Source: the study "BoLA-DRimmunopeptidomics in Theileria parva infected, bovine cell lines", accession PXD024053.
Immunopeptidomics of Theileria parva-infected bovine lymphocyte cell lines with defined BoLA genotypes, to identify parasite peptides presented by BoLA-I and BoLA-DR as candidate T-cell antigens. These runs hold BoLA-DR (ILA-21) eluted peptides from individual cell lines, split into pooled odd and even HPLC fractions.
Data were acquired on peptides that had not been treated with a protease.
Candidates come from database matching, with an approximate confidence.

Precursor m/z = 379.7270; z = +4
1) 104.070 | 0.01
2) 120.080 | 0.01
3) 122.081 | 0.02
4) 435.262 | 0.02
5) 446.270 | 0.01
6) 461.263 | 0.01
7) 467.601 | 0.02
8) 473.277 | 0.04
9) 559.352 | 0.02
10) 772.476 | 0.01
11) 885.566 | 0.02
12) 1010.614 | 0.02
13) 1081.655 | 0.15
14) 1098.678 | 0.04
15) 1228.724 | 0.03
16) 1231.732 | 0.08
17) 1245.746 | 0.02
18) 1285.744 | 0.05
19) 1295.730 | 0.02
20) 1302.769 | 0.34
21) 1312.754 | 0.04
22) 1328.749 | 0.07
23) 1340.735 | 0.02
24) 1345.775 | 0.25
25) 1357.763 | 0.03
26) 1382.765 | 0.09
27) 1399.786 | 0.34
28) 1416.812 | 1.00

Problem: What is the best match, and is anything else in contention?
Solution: VNGFGRIGRLVTRA - 99%

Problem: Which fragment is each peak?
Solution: 446.270 y4 | 559.352 y5 | 772.476 y7 | 885.566 y8 | 1098.678 y10 | 1245.746 y11 | 1302.769 y12 | 1416.812 y13 | 1081.655 y10-NH3 | 1228.724 y11-NH3 | 1285.744 y12-NH3 | 1399.786 y13-NH3 | 120.080 immonium F

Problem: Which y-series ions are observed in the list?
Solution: y4, y5, y7, y8, y10, y11, y12 and y13.